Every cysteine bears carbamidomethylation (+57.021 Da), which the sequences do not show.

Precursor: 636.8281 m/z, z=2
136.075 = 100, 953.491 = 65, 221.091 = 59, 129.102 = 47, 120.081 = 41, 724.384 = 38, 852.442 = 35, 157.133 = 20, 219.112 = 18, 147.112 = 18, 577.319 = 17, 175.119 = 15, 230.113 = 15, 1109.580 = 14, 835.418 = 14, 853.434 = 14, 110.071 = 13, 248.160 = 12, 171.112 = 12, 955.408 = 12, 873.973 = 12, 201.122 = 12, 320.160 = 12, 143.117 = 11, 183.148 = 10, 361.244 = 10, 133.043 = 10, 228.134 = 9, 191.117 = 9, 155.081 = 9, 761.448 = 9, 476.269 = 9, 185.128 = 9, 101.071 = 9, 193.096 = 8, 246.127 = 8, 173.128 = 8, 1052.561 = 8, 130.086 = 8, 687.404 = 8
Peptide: YGVTQFTDLTK (prob. 0.99)
Mods: none
Formula: C58H89N13O19
Mass error: +1.5 ppm
Matched intensity: 73%
Cleavages seen: 10 of 10
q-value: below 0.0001
From protein: Cysteine proteinase CG12163 (100123649, A0A7M7G8P9)
Position in protein: 775-785
Taxon: Nasonia vitripennis
What each peak is: y1 147.112; y2 248.160; y3 361.244; y4 476.269; y5 577.319; y6 724.384; y7 852.442; y8 953.491; y9 1052.561; y10 1109.580; b2 221.091; b3 320.160; y1-H2O 129.102; y1-NH3 130.086; y7-NH3 835.418; a2 193.096; internal-VT-CO 173.128; internal-VT 201.122; internal-TQ 230.113; imm(Q) 101.071; imm(F) 120.081; imm(Y) 136.075

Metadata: The sample analysed here came from Nasonia vitripennis. Enzymatic digestion was performed using trypsin. MS instrument: Q Exactive HF.